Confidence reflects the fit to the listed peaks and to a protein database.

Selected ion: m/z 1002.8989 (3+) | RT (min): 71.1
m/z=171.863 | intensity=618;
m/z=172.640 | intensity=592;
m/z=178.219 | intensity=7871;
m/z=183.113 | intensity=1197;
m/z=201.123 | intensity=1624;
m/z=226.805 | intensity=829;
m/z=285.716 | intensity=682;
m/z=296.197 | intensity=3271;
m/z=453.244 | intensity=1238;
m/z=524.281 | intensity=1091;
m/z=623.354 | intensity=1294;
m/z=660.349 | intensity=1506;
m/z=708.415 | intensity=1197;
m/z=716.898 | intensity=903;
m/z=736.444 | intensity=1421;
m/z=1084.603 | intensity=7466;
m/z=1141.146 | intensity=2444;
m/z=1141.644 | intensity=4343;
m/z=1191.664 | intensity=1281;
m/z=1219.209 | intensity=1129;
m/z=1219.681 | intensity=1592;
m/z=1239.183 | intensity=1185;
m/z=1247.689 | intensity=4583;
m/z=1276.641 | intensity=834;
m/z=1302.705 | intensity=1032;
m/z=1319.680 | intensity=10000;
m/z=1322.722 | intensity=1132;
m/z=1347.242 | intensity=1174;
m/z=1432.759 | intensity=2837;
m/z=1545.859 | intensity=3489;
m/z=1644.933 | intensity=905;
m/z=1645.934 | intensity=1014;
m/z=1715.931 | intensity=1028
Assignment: VTIAQGGVLPNIQAVLLPK[GG]K[GG]TESHHK
Confidence: doubtful, 30%
Runners-up: none of these (leaning, 70%)
Observed mass: 3005.675 Da
Assignments: b(2)-H2O (183.11) | b(2) (201.12) | b(3)-H2O (296.20) | internal-PNIQ (453.24) | internal-PNIQA (524.28) | internal-PNIQAV (623.35) | y(9)^2+ (660.35) | b(8)-H2O (708.42) | y(10)^2+ (716.90) | y(17)^2+ (1084.60) | y(18)^2+ (1141.15) | y(18)^2+ M+1 (1141.64) | y(20)^2+ (1219.21) | y(21)-NH3^2+ (1239.18) | y(21)^2+ (1247.69) | y(22)-H2O^2+ (1302.71) | y(9) (1319.68) | y(23)^2+ (1347.24) | y(10) (1432.76) | y(11) (1545.86) | y(12) (1644.93) | y(12) M+1 (1645.93) | y(13) (1715.93)

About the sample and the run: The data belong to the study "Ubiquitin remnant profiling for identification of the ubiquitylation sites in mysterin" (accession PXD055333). Organism(s): Homo sapiens. Conditions of this sample: strain: HEK293T; material: cells; genotype: mysterin RZ finger mutant (H4509A) overexpression; extract: K-ε-GG ubiquitin remnant peptide enrichment. Proteins were subjected to digestion with trypsin. Mass spectrometer: Orbitrap Fusion Lumos. Fragmentation method: HCD.